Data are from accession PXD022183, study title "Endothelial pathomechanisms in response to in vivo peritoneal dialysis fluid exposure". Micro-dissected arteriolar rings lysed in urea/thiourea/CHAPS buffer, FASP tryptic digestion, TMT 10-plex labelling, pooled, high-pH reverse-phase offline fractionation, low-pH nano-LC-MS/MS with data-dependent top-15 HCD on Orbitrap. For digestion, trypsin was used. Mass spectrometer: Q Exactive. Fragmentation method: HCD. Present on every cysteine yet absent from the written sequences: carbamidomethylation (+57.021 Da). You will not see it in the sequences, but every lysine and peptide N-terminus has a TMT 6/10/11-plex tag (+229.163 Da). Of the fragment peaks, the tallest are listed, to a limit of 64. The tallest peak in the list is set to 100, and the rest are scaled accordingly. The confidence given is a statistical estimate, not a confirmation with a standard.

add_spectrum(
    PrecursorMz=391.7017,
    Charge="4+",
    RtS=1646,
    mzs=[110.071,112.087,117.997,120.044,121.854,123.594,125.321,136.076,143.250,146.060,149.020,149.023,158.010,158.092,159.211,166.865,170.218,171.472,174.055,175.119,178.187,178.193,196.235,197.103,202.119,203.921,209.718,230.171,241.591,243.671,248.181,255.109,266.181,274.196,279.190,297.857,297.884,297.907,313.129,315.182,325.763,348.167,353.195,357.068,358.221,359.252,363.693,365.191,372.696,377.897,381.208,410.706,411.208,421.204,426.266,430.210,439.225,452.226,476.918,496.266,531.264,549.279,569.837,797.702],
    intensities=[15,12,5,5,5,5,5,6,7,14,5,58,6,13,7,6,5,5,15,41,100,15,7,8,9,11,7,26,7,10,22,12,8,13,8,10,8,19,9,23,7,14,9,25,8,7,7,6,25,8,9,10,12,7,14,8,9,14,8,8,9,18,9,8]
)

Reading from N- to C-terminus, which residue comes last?
Arginine, written R.

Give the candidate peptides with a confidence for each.
- RGADDDRPSW[Trp->Kynurenin]R: 90%

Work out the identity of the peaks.
R-NH3 immonium 112.087 | y1-NH3 158.092 | y1 175.119 | whole tag 230.171 | b4^2 315.182 | y2-NH3 348.167 | y5^2 353.195 | b5-H2O^2 363.693 | y2 365.191 | b5^2 372.696 | y6^2 410.706 | b6-H2O^2 421.204 | b2-NH3 426.266 | b6^2 430.210 | y3 452.226 | y4-H2O 531.264 | y4 549.279

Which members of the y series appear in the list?
y1, y2, y3, y4, y5 and y6.

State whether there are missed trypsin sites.
The chain stayed uncut after R1, which makes 1.